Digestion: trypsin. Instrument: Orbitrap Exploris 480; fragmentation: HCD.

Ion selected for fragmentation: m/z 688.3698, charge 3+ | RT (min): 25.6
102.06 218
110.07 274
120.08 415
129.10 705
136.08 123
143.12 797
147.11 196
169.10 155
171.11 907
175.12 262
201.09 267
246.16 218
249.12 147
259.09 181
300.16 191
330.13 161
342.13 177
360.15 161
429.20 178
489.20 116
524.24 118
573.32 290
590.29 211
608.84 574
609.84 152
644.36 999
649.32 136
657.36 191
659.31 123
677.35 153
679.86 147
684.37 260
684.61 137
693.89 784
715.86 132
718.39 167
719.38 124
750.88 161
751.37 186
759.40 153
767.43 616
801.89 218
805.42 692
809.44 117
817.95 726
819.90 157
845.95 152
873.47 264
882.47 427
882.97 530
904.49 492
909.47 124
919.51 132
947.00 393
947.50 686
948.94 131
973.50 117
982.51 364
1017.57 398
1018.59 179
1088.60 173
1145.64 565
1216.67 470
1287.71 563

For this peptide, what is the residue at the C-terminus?
R, that is, arginine.

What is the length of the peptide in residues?
Residues: 20.

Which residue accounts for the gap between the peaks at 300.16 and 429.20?
The residue matching the gap of 129.04 is glutamate (E), residue mass 129.04.

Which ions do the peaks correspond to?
[(102.06, "Imm-E"), (120.08, "Imm-F"), (143.12, "a2"), (171.11, "b2"), (175.12, "y1"), (201.09, "int. AE"), (246.16, "y2"), (249.12, "int. TF"), (259.09, "int. EE"), (300.16, "b3"), (330.13, "int. AEE"), (429.20, "b4"), (573.32, "y11++"), (590.29, "y5"), (608.84, "y12++"), (644.36, "y13++"), (659.31, "b6-H2O"), (693.89, "y14++"), (718.39, "y6"), (767.43, "y15++"), (805.42, "y7"), (809.44, "y16-NH3++"), (817.95, "y16++"), (873.47, "y17-H2O++"), (882.47, "y17++"), (882.97, "y17++ iso1"), (904.49, "y8"), (909.47, "b18++"), (947.00, "y18++"), (947.50, "y18++ iso1"), (973.50, "y19-H2O++"), (982.51, "y19++"), (1017.57, "y9"), (1088.60, "y10"), (1145.64, "y11"), (1216.67, "y12"), (1287.71, "y13")]

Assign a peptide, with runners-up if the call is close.
VAEETFVAAGALVSKNTEAR, probability 99%

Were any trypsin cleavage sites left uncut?
The missed-cleavage count is 1, with no cut after K15.

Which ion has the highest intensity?
It is y13++ at m/z 644.36: the last 13 residues (AAGALVSKNTEAR), charge 2+.

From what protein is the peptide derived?
Bacterial transferase hexapeptide (Six repeats) (DEACI_0261, A0A8S0Y1M0), residues 332 to 351.

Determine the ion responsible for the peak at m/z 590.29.
It is y5 at m/z 590.29: the last 5 residues (NTEAR), charge 1+.